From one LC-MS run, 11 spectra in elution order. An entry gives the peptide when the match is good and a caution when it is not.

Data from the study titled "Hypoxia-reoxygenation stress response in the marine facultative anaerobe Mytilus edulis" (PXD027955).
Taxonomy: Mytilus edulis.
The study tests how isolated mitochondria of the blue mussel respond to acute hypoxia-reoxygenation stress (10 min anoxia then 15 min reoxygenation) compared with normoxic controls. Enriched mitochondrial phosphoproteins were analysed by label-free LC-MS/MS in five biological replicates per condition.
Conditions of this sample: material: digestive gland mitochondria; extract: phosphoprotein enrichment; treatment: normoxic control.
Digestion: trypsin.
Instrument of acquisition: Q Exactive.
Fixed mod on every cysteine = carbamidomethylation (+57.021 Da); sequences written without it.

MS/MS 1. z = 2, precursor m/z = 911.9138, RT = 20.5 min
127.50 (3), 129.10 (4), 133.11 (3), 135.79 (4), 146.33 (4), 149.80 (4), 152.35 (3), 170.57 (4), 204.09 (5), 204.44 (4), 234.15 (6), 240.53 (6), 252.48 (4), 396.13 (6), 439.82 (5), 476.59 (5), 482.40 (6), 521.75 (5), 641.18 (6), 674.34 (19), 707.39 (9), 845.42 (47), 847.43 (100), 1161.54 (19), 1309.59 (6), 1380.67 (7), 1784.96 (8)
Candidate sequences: no confident match

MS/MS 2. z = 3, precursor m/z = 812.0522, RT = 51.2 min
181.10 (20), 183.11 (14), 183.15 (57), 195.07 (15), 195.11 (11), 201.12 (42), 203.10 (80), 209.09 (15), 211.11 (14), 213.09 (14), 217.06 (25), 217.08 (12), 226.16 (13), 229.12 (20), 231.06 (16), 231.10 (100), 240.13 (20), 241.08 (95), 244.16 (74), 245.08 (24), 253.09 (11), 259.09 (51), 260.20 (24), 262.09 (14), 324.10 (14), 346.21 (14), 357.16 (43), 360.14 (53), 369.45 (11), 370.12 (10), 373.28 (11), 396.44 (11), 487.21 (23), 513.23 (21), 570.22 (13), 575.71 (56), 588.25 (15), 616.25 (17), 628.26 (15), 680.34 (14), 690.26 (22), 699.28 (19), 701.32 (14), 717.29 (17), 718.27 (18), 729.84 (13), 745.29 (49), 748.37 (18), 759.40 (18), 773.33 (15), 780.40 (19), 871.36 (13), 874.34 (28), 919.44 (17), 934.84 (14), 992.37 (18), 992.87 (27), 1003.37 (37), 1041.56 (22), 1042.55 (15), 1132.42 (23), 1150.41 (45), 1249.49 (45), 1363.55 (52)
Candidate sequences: no peptide assigned
Seems to contain ions of: KEGGDEEEEEEDDDAGEEDKDEHDHDEL, charge 4, m/z 811.80; its peaks: y4 (513.23), b6 (616.25), b7 (745.29), b8 (874.34), b10 (1132.42)

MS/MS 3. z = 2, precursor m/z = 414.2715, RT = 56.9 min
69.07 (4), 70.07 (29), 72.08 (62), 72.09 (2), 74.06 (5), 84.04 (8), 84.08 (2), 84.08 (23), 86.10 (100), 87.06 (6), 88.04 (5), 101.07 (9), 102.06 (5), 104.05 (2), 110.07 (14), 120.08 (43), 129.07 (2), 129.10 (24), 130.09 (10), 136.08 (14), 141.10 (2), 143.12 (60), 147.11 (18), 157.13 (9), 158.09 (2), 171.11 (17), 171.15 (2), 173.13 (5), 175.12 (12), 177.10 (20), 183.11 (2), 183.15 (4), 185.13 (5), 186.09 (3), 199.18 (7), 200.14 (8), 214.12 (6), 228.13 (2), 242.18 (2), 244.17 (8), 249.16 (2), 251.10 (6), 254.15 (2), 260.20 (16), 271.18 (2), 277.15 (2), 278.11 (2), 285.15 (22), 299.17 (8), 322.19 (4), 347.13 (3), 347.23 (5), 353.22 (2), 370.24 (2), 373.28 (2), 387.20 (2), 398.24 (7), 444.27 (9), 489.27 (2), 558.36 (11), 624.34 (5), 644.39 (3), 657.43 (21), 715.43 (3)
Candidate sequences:
1. AVVNALLK [75%]
2. another sequence or form [25%]
Matched peaks: imm. L/I (86.10), imm. V (72.08), a2 (143.12), y1-H2O (129.10), imm. K-NH3 (84.08), int. VNA (285.15), y6 (657.43), y1 (147.11), b2 (171.11), y2 (260.20), y5 (558.36), y1-NH3 (130.09), int. AL-CO (157.13), int. NAL (299.17), int. VNAL (398.24), int. VN (214.12), imm. N (87.06), int. AL (185.13), int. NA (186.09), int. NA-CO (158.09), y3 (373.28), a3 (242.18)

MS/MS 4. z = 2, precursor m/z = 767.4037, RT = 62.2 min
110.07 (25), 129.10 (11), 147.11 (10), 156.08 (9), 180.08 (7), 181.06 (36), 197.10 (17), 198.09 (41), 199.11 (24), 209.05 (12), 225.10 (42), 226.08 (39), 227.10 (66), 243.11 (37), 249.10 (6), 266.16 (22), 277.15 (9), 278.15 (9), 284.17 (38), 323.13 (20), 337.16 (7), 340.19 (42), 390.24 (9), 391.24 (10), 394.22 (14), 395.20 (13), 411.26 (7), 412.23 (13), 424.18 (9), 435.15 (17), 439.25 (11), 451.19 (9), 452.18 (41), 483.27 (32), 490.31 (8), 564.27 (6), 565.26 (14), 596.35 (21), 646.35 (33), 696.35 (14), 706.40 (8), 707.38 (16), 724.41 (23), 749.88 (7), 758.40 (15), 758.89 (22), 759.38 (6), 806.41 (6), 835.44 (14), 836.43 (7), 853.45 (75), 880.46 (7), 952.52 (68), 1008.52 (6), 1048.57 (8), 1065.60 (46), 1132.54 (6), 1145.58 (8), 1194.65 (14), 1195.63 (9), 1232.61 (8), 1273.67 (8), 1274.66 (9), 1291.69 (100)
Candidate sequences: unidentified

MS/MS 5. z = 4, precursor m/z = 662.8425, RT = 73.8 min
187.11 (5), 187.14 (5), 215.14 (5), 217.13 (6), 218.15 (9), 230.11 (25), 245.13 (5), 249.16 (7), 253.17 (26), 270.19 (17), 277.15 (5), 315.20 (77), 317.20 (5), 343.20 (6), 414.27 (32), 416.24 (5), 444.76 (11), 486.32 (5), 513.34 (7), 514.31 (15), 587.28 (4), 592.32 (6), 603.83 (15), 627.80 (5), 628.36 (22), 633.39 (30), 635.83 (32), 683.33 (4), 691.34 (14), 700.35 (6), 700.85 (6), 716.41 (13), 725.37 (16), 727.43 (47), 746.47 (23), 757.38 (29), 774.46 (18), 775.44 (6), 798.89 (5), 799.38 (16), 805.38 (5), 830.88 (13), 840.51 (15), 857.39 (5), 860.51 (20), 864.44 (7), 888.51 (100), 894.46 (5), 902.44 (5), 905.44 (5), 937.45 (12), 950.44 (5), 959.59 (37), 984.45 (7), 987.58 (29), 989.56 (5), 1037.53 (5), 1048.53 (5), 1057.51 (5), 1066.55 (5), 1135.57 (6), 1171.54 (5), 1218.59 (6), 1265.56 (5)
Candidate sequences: unassigned

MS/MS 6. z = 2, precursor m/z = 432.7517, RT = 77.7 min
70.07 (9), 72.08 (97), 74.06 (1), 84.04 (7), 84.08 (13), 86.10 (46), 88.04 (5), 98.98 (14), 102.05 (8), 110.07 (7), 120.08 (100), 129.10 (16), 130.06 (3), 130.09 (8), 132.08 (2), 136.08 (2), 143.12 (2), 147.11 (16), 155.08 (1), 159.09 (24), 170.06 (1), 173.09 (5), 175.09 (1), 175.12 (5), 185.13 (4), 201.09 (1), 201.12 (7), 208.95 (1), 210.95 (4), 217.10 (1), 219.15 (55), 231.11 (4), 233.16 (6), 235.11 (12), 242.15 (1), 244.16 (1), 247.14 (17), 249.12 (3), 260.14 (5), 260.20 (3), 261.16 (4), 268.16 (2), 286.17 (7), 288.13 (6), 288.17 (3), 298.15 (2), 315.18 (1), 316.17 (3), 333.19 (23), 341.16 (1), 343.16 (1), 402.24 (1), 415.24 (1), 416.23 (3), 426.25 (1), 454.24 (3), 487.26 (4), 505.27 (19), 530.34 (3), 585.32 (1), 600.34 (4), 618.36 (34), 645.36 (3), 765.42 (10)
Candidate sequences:
1. VFLATWK [85%]
2. another sequence or form [15%]
Calculated monoisotopic mass: 863.4905 Da | Explained intensity: 81% | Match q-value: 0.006
Matched peaks: imm. F (120.08), imm. V (72.08), a2 (219.15), imm. L/I (86.10), y5 (618.36), imm. W (159.09), y2 (333.19), y4 (505.27), b2 (247.14), y1-H2O (129.10), y1 (147.11), imm. K-NH3 (84.08), y6 (765.42), y1-NH3 (130.09), int. LAT (286.17), int. FL-CO (233.16), int. TW (288.13), int. AT (173.09), int. TW-CO (260.14), y5-H2O (600.34), int. LA (185.13), int. FL (261.16), y4-H2O (487.26), y2-NH3 (316.17), y3-H2O (416.23), int. LAT-H2O (268.16), y2-H2O (315.18), int. AT-H2O (155.08), imm. T (74.06)

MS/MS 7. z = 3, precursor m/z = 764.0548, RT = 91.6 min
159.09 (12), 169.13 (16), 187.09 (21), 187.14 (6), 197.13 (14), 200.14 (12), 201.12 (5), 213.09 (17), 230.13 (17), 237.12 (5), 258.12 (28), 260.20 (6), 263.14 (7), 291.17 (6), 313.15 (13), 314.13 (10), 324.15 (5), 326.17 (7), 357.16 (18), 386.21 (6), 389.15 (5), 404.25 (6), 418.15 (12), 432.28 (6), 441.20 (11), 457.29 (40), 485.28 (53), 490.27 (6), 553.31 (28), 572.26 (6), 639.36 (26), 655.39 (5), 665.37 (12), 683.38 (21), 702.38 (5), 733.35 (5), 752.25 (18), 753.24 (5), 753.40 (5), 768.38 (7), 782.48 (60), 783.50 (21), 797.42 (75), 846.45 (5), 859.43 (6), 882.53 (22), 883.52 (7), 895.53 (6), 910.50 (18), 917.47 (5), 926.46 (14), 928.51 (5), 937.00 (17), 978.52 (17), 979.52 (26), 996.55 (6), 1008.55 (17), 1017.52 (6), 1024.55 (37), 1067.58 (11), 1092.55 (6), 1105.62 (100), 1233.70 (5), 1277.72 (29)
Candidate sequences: no reliable match

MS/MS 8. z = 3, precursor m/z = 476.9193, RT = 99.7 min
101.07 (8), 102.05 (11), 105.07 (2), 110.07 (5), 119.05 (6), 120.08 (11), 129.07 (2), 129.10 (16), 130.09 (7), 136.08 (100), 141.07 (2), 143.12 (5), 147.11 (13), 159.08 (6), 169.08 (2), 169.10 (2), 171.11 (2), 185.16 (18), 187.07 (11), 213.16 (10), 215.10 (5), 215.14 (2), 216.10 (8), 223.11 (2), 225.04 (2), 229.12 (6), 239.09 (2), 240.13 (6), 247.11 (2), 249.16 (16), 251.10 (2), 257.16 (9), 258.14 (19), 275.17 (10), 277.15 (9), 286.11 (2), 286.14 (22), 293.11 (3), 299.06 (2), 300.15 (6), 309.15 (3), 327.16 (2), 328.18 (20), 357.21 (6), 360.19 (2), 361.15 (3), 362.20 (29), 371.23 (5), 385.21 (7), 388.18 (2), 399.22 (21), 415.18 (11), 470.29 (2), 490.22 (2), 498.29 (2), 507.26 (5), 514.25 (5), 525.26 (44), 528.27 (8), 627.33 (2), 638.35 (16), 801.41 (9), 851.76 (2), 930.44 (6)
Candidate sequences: not identified

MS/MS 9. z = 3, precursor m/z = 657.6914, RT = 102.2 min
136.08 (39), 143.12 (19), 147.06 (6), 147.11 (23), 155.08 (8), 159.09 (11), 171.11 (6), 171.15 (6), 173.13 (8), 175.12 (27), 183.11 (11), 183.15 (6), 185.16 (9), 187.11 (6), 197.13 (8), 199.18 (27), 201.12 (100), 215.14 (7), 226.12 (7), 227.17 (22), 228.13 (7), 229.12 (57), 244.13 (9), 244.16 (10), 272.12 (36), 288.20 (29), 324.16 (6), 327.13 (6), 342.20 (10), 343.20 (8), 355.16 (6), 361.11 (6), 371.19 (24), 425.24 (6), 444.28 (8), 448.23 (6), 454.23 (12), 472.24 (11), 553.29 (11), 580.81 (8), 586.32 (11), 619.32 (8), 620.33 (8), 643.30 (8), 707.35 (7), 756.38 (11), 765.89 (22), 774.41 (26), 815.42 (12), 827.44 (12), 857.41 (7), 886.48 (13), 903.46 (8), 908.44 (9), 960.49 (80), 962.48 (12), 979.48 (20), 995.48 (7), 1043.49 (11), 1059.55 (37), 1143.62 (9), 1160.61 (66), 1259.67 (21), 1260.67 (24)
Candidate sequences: no peptide assigned

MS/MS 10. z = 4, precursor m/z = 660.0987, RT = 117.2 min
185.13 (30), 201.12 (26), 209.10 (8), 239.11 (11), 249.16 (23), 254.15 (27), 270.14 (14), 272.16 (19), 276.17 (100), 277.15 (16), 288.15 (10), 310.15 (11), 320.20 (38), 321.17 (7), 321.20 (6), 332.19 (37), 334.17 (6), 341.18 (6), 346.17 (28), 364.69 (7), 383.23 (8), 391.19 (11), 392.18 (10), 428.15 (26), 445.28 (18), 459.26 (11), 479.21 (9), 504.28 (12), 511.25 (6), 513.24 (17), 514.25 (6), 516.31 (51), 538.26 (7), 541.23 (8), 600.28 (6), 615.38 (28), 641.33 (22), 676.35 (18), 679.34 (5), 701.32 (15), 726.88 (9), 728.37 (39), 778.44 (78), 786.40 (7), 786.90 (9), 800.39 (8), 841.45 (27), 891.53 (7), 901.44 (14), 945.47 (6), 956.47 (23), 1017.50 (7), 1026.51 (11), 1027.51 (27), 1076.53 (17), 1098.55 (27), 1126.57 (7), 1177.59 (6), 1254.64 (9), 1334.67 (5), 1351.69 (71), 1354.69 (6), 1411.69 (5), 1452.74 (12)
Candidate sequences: no confident match

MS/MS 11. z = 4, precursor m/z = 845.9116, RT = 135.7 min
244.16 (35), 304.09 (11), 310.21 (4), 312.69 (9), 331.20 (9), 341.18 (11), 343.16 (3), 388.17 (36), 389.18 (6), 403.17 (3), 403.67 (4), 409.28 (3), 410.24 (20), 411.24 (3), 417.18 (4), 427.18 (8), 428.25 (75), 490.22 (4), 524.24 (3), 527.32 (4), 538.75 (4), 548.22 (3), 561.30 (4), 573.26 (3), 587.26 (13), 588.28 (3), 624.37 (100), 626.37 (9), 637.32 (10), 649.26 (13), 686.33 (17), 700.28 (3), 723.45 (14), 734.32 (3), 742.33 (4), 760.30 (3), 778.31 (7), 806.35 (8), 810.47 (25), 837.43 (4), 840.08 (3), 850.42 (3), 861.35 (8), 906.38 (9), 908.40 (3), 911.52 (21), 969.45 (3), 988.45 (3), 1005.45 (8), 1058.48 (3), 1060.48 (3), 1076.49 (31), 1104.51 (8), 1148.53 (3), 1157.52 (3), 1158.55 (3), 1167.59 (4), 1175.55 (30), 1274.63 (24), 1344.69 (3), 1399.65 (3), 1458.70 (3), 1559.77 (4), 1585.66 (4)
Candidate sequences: not identified